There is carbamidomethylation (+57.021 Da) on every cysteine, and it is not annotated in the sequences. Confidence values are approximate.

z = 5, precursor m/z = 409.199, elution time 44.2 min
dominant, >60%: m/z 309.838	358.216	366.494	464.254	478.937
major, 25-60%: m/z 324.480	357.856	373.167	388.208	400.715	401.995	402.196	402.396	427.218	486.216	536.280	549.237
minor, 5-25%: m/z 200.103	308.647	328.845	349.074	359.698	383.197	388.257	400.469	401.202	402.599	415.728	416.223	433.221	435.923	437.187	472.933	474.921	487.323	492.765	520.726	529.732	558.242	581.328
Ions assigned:
358.216: y6(2+)
415.728: y7(2+)
464.254: y8(2+)
309.838: y8(3+)
492.765: y9(2+)
328.845: y9(3+)
536.280: y10(2+)
357.856: y10(3+)
433.221: y12(3+)
308.647: b5(2+)
373.167: b6(2+)
486.216: b8(2+)
529.732: b9(2+)
558.242: b10(2+)
520.726: b9-18(2+)
549.237: b10-18(2+)
Peptide call: LRDACEPESGPDPSTVRR (0.90)
Mods: only the fixed ones
Molecular formula: C82H136N28O31S
Calculated mass: 2040.9647 Da
Bonds covered: 7 of 17
Protein match: Protein bassoon (Bsn, O88737)
Organism: Mus musculus
Stretches of unproven order: L1-C5, P7-E8, P13-R18

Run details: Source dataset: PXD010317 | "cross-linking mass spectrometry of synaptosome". Sample origin: Mus musculus. Sample conditions: run type: fraction series; strain: C57BL/6; material: hippocampus; extract: synaptosome fraction; treatment: DSSO cross-linking; fraction: SCX fraction 18. Digestion of the proteins employed trypsin. The instrument was LTQ Orbitrap Elite, and the fragmentation method was CID.